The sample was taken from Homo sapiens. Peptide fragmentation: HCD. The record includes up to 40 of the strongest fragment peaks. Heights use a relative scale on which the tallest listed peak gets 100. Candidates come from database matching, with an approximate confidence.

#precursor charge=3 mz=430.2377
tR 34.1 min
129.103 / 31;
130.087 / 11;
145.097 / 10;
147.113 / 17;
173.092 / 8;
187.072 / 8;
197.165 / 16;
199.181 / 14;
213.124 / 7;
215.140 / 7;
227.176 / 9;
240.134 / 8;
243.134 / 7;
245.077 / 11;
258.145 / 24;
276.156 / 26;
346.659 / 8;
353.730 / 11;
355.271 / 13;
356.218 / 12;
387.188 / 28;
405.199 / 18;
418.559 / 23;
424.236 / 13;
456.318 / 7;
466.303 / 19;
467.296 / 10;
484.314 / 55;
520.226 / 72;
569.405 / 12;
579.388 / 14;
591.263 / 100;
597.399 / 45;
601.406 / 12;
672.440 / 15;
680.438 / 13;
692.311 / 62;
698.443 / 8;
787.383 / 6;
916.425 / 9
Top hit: KLLELTADEEK - 99%
Modified residues: none
Monoisotopic mass: 1287.6922 Da
Share of listed intensity explained: 87%
Species: Homo sapiens
Peaks accounted for: 147.113 [y1]; 276.156 [y2]; 405.199 [y3]; 520.226 [y4]; 591.263 [y5]; 692.311 [y6]; 346.659 [y6²⁺]; 355.271 [b3]; 484.314 [b4]; 597.399 [b5]; 698.443 [b6]; 129.103 [y1-H2O]; 130.087 [y1-NH3]; 258.145 [y2-H2O]; 387.188 [y3-H2O]; 787.383 [y7-H2O]; 916.425 [y8-H2O]; 466.303 [b4-H2O]; 579.388 [b5-H2O]; 680.438 [b6-H2O]; 456.318 [a4]; 569.405 [a5]; 424.236 [p-H2O³⁺]; 145.097 [internal TA-CO]; 173.092 [internal TA]; 187.072 [internal AD]; 199.181 [internal LL-CO]; 215.140 [internal LT]; 227.176 [internal LL]; 243.134 [internal LE]; 245.077 [internal DE]; 356.218 [internal LLE]